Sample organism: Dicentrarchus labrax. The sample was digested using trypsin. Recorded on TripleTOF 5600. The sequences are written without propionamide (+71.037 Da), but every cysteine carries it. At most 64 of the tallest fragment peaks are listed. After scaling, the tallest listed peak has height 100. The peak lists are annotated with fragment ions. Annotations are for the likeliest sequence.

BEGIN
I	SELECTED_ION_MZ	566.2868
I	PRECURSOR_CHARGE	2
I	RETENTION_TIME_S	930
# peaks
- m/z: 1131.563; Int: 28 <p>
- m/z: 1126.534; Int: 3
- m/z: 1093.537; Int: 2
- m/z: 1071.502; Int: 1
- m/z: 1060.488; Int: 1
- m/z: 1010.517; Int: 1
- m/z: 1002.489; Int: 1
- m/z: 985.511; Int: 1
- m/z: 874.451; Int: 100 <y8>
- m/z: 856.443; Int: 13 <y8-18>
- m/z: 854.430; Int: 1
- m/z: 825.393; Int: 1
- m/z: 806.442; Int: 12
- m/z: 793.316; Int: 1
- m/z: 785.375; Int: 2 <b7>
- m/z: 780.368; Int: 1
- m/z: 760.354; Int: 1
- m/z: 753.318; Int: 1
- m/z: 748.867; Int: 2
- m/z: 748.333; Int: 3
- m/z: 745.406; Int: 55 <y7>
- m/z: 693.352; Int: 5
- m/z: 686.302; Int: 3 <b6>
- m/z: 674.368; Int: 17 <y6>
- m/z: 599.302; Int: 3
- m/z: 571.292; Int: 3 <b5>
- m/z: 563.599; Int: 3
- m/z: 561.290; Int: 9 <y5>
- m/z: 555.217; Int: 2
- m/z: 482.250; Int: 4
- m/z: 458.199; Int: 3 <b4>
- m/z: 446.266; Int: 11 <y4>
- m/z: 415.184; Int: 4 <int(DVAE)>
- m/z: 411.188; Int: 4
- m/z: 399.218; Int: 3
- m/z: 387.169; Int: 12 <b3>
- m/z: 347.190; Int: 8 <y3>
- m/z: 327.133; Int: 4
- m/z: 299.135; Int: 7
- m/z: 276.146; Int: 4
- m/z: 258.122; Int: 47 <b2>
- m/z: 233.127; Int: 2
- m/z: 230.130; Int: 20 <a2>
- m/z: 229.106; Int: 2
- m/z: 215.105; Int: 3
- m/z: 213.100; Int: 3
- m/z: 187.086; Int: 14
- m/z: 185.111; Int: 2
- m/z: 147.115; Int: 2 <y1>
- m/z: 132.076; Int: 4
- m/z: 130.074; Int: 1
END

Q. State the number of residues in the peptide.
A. It contains 10 residues.

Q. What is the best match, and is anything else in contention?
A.
#1 AWEALDVAEK: 99%

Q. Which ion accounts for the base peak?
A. The ion y8 gives the peak at m/z 874.451; it corresponds to the last 8 residues (EALDVAEK), charge 1+.